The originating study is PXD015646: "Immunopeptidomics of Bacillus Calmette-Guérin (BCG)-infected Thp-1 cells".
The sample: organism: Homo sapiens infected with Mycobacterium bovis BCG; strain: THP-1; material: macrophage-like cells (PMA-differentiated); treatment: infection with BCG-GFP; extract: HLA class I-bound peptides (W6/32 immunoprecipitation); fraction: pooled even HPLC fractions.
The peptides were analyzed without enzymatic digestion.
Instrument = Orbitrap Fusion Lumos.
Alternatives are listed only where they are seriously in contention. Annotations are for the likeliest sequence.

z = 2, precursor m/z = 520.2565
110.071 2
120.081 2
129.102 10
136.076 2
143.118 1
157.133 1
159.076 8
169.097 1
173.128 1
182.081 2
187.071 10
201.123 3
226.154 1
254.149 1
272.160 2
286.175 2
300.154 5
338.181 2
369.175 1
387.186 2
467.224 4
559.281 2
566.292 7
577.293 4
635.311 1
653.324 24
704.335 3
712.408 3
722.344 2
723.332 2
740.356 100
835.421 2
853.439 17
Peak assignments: 182.081 y1, 338.181 y2, 467.224 y3, 566.292 y4, 653.324 y5, 740.356 y6, 853.439 y7, 187.071 b2, 300.154 b3, 387.186 b4, 635.311 y5-H2O, 722.344 y6-H2O, 723.332 y6-NH3, 835.421 y7-H2O, 369.175 b4-H2O, 159.076 a2, 272.160 a3, 173.128 IS-CO internal, 201.123 IS internal, 136.076 imm Y
Ranked matches:
#1 DAISSVERY - 99%
PTMs: none | Chemical formula: C44H70N12O17 | Theoretical neutral mass: 1038.4982 Da | Error: +0.2 ppm | Cleavages seen: 7 of 8 | Observed mass: 1038.498 Da | Residues the ladder does not order: D1-A2